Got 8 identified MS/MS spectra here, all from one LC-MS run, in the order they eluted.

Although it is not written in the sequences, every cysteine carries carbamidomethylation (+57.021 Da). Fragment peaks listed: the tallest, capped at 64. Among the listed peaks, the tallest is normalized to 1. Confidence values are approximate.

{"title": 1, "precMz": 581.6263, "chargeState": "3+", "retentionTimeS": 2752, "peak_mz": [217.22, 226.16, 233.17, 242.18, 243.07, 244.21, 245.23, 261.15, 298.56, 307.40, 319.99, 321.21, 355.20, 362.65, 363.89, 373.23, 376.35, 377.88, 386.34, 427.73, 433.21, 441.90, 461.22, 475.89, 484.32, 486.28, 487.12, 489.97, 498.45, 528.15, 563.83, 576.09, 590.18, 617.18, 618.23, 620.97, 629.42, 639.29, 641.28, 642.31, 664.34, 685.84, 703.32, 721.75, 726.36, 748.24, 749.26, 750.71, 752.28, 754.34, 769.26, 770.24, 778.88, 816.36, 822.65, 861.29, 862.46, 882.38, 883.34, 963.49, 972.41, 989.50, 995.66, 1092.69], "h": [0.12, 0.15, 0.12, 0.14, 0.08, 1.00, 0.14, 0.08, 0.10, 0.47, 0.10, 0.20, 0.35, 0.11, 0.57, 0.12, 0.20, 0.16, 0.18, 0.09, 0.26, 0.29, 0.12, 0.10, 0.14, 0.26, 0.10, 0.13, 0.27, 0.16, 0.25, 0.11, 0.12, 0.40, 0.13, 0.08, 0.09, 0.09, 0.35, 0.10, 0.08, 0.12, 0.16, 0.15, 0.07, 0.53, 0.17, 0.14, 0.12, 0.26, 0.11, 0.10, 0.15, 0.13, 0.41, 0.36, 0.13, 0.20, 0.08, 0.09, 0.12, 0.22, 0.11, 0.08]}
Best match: YTDNM(+15.99)IQLFHLFGK - 0.90
Peak annotations: 748.24 (y6); 861.29 (y7 +L); 989.50 (y8 +Q); 641.28 (b5); 754.34 (b6 +I); 882.38 (b7 +Q); 441.90 (b7^2+); 498.45 (b8^2+ +L); 726.36 (a6); 642.31 (b5 M+1); 749.26 (y6 M+1); 862.46 (y7 M+1); 883.34 (b7 M+1)

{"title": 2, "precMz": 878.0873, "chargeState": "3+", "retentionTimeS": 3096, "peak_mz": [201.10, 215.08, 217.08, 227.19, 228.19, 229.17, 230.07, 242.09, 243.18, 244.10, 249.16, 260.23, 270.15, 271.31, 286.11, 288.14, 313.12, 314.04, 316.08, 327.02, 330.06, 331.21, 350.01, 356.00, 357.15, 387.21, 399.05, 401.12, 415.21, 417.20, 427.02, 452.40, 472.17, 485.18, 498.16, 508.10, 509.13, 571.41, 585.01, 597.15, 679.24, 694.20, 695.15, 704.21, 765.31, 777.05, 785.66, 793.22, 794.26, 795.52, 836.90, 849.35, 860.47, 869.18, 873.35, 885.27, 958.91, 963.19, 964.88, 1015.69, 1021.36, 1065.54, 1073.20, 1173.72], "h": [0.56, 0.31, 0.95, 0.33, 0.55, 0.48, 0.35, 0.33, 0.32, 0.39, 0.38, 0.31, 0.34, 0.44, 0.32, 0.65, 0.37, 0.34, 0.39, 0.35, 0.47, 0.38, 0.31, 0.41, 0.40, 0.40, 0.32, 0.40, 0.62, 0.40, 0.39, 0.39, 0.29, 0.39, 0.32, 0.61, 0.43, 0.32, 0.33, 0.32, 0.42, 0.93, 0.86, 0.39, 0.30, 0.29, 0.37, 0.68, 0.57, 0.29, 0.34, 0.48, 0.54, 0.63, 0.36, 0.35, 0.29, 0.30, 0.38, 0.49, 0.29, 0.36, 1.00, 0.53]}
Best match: SEASIDLEDRGYQFGDGIYEVIR - 0.98
Peak annotations: 387.21 (y3 +VIR); 679.24 (y5 +YE); 849.35 (y7 +GI); 1021.36 (y9 +GD); 836.90 (y14^2+); 958.91 (y16^2+ +ED); 1015.69 (y17^2+ +L); 1073.20 (y18^2+ +D); 217.08 (b2 +SE); 270.15 (y2-H2O or b3-H2O); 288.14 (y2 or b3)

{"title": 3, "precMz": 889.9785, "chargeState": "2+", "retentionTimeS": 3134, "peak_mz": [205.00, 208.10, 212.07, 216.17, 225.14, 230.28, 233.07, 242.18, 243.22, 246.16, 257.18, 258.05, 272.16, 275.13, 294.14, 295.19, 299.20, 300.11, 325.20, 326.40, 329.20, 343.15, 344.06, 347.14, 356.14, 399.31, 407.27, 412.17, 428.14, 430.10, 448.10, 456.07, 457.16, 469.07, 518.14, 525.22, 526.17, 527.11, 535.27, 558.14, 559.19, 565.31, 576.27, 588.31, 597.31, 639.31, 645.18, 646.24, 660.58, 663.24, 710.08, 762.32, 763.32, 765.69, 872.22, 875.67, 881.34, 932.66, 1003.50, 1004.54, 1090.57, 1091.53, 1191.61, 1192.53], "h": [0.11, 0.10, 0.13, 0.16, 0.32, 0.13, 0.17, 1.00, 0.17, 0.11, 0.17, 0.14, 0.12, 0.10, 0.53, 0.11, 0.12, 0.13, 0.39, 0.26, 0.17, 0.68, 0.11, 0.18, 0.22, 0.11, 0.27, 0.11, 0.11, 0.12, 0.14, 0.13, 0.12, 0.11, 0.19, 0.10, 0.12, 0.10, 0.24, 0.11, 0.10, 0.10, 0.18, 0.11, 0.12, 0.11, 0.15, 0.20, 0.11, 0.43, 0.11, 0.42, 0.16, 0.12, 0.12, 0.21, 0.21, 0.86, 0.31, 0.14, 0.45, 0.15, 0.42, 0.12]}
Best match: IQTMNTSAGLVQQIFK - 0.99
Peak annotations: 294.14 (y2 +FK); 407.27 (y3 +I); 535.27 (y4 +Q); 663.24 (y5 +Q); 762.32 (y6 +V); 875.67 (y7 +L); 932.66 (y8 +G); 1003.50 (y9 +A); 1090.57 (y10 +S); 1191.61 (y11 +T); 242.18 (b2 +IQ); 343.15 (b3 +T); 588.31 (b5 +MN); 646.24 (y5-NH3); 225.14 (b2-NH3); 325.20 (b3-H2O); 456.07 (b4-H2O); 763.32 (y6 M+1); 1004.54 (y9 M+1); 1091.53 (y10 M+1); 1192.53 (y11 M+1)

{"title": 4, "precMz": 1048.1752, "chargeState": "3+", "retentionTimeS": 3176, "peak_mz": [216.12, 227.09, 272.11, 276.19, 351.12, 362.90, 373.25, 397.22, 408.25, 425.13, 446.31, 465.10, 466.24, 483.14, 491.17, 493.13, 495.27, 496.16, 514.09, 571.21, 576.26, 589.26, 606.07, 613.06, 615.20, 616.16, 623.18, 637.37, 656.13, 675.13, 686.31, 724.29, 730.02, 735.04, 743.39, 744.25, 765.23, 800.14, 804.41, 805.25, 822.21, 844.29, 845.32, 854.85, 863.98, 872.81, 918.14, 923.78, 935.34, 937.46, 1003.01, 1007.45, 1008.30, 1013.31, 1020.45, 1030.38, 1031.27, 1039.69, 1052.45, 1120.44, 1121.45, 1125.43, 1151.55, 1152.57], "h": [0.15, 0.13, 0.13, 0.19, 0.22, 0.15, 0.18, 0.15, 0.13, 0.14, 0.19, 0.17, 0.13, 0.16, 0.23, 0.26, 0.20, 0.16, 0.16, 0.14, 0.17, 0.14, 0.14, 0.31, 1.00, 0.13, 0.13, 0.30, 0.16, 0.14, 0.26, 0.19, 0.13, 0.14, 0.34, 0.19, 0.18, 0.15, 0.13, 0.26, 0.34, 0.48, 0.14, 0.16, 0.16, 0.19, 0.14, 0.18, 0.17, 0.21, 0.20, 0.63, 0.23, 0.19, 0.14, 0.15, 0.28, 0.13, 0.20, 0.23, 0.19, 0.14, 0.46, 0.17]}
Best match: HMLLAASQEAVSYGANTFMIYTGAPQNTR - 0.99
Peak annotations: 276.19 (y2 +TR); 615.20 (y5 +PQN); 686.31 (y6 +A); 743.39 (y7 +G); 844.29 (y8 +T); 1007.45 (y9 +Y); 1120.44 (y10 +I); 495.27 (b4); 637.37 (b6 +AA); 724.29 (b7 +S); 362.90 (b7^2+); 491.17 (b9^2+ +QE); 1052.45 (b10 +A); 1151.55 (b11 +V); 576.26 (b11^2+); 730.02 (b14^2+ +SYG); 765.23 (b15^2+ +A); 822.21 (b16^2+ +N); 872.81 (b17^2+ +T); 863.98 (b17-H2O^2+); 616.16 (y5 M+1); 744.25 (y7 M+1); 845.32 (y8 M+1); 1008.30 (y9 M+1); 1121.45 (y10 M+1); 1152.57 (b11 M+1)

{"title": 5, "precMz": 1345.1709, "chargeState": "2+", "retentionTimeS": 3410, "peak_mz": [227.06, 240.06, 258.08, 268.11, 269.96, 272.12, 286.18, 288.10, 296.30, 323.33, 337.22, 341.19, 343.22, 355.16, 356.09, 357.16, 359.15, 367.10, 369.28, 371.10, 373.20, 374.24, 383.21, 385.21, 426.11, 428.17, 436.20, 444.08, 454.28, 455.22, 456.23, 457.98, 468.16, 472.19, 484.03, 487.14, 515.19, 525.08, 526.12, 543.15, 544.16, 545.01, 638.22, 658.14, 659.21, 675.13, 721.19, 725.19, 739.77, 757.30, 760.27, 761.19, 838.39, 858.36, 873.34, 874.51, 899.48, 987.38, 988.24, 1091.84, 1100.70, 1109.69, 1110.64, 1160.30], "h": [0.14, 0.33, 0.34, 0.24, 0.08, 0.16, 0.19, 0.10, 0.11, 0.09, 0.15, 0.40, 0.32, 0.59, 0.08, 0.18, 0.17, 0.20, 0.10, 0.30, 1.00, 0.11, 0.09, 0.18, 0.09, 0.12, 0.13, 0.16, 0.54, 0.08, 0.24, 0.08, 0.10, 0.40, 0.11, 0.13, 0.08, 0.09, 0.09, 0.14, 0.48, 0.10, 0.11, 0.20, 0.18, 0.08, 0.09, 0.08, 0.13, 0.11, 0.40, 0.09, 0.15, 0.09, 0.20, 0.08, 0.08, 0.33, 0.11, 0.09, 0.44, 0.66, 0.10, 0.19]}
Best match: VSALTPSTVASDMSIELNLTDGNPEK - 0.99
Peak annotations: 373.20 (y3 +PEK); 487.14 (y4 +N); 544.16 (y5 +G); 659.21 (y6 +D); 760.27 (y7 +T); 873.34 (y8 +L); 987.38 (y9 +N); 1109.69 (y21^2+); 258.08 (b3 +VSA); 371.10 (b4 +L); 472.19 (b5 +T); 757.30 (b8 +PST); 355.16 (y3-H2O); 240.06 (b3-H2O); 454.28 (b5-H2O); 638.22 (b7-H2O); 838.39 (b9-H2O); 899.48 (a10); 374.24 (y3 M+1); 455.22 (b5-H2O M+1); 545.01 (y5 M+1); 761.19 (y7 M+1); 874.51 (y8 M+1); 988.24 (y9 M+1)

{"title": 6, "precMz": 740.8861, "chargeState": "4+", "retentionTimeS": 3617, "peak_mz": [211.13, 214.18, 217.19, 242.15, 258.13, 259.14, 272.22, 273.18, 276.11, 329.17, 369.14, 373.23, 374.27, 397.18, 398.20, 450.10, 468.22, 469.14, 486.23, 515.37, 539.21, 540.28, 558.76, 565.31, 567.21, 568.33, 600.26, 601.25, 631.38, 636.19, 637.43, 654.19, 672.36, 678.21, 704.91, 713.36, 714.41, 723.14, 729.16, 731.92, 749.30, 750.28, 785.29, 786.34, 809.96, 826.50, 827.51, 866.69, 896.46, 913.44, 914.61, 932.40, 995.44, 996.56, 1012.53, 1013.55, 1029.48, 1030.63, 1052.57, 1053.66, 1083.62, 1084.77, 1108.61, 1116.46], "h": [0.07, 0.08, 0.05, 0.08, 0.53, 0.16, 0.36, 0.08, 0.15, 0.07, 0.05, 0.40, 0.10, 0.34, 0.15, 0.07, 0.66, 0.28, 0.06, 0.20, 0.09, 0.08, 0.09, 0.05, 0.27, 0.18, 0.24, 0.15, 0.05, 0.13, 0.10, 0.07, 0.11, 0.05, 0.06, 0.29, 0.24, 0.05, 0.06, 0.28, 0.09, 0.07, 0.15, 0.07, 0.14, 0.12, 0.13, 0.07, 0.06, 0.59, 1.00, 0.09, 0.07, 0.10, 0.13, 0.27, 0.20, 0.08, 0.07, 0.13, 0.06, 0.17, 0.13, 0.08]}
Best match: FQLADPDAHYHIPLLLSPFGYQVYR - 0.99
Peak annotations: 565.31 (y4); 785.29 (y6 +GY); 932.40 (y7 +F); 1029.48 (y8 +P); 515.37 (y8^2+); 1116.46 (y9 +S); 558.76 (y9^2+); 276.11 (b2 +FQ); 672.36 (b6); 995.44 (b9 +DAH); 704.91 (b12^2+ +YHI); 809.96 (b14^2+ +PL); 866.69 (b15^2+ +L); 1012.53 (y8-NH3); 258.13 (b2-H2O); 654.19 (b6-H2O); 786.34 (y6 M+1); 1030.63 (y8 M+1)

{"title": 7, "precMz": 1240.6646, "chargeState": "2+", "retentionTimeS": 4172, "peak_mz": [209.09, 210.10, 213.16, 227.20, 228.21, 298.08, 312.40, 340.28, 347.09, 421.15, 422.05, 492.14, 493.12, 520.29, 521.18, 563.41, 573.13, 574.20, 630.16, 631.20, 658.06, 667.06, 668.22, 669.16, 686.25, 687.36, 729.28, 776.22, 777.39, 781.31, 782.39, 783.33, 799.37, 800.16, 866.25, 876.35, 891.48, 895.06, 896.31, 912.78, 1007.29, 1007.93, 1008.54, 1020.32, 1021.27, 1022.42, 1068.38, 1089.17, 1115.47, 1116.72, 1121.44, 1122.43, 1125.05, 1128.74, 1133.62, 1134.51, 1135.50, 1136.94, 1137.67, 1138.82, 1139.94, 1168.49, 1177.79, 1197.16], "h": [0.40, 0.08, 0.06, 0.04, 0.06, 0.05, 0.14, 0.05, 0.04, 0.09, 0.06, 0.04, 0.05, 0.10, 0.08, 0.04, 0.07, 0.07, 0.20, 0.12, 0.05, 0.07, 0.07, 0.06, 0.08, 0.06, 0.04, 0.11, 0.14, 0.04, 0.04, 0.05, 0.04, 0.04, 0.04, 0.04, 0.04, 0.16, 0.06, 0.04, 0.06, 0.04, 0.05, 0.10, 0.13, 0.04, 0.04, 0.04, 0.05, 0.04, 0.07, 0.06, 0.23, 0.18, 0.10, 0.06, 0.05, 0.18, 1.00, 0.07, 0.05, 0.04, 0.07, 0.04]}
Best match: AHPDVFNILLQVLEDGRLTDSK - 0.99
Peak annotations: 563.41 (y5); 776.22 (y7 +GR); 891.48 (y8 +D); 1020.32 (y9 +E); 1133.62 (y10 +L); 1136.94 (y20^2+); 209.09 (b2 +AH); 421.15 (b4 +PD); 520.29 (b5 +V); 781.31 (b7 +FN); 876.35 (b8-H2O); 492.14 (a5); 1134.51 (y10 M+1)

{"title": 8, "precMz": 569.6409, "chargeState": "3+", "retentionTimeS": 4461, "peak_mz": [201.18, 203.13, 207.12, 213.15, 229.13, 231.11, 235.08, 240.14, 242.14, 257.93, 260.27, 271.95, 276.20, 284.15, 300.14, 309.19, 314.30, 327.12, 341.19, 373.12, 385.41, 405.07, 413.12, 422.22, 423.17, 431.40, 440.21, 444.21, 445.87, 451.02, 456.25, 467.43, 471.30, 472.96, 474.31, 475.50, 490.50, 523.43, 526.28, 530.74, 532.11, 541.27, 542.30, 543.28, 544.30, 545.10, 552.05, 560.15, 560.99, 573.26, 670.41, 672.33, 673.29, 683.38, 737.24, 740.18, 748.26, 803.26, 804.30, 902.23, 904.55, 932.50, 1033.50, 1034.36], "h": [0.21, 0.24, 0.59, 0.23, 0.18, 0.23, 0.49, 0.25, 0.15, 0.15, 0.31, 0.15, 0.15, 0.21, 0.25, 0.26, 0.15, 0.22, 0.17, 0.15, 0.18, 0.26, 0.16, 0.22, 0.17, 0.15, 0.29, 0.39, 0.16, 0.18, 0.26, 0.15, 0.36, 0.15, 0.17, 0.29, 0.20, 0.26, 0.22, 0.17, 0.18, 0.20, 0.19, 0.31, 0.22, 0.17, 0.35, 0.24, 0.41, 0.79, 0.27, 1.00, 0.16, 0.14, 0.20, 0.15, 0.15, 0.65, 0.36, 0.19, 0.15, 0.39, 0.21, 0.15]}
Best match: TIKNCSVTGLARCVK - 0.90
Peak annotations: 309.19 (b5^2+); 573.26 (b11^2+); 440.21 (b4-NH3); 229.13 (b4^2+ or y2-NH3); 904.55 (y8 or b8)

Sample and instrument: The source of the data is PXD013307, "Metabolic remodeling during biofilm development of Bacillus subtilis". Source species: Bacillus subtilis subsp. subtilis NCIB 3610 = ATCC 6051 = DSM 10. Recorded for this sample: strain: NCIB 3610; material: pellicle biofilm cells; time: 28 h. For digestion, trypsin was used. Fragmented using HCD. Fragments were measured at unit resolution, so match them within 0.5 m/z.